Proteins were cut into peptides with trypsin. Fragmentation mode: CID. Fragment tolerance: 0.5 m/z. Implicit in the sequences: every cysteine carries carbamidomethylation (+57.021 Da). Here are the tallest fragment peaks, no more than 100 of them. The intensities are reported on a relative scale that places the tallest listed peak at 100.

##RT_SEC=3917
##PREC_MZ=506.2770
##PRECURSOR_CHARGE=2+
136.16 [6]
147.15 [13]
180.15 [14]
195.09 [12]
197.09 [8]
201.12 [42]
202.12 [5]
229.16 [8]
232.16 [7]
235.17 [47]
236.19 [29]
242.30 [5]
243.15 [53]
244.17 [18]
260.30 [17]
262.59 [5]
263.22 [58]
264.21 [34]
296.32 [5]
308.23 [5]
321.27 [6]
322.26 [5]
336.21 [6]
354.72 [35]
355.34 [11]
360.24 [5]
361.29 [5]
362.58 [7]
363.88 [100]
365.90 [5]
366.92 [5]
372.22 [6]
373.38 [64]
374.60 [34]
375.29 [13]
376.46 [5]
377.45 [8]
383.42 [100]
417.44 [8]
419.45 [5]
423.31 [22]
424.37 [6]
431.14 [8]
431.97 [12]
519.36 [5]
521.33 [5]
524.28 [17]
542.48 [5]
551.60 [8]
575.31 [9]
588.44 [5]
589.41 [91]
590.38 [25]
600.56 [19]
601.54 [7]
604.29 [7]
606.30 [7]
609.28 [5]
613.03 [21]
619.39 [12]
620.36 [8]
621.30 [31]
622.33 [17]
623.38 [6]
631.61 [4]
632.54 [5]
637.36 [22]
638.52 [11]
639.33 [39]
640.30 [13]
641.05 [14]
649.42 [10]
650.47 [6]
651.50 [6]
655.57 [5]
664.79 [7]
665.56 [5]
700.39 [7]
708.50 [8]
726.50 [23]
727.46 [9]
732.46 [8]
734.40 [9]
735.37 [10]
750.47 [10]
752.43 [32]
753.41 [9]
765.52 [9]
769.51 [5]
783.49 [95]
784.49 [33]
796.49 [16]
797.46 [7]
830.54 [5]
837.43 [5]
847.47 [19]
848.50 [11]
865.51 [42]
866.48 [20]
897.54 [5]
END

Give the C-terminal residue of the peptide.
K, that is, lysine.

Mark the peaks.
147.15 y1 +K, 260.30 y2 +L, 373.38 y3 +I, 589.41 y5 +TD, 726.50 y6 +H, 363.88 y6^2, 783.49 y7 +G, 229.16 b2 +DL, 423.31 b4 +GH, 524.28 b5 +T, 639.33 b6 +D, 752.43 b7 +I, 865.51 b8 +L, 242.30 y2-H2O, 355.34 y3-H2O, 708.50 y6-H2O, 765.52 y7-H2O, 621.30 b6-H2O, 734.40 b7-H2O, 847.47 b8-H2O, 201.12 a2, 424.37 b4 13C, 590.38 y5 13C, 640.30 b6 13C, 727.46 y6 13C, 753.41 b7 13C, 784.49 y7 13C, 848.50 b8-H2O 13C, 866.48 b8 13C

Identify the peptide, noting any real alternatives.
DLGHTDILK (0.99)

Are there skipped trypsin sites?
Missed cleavages: none.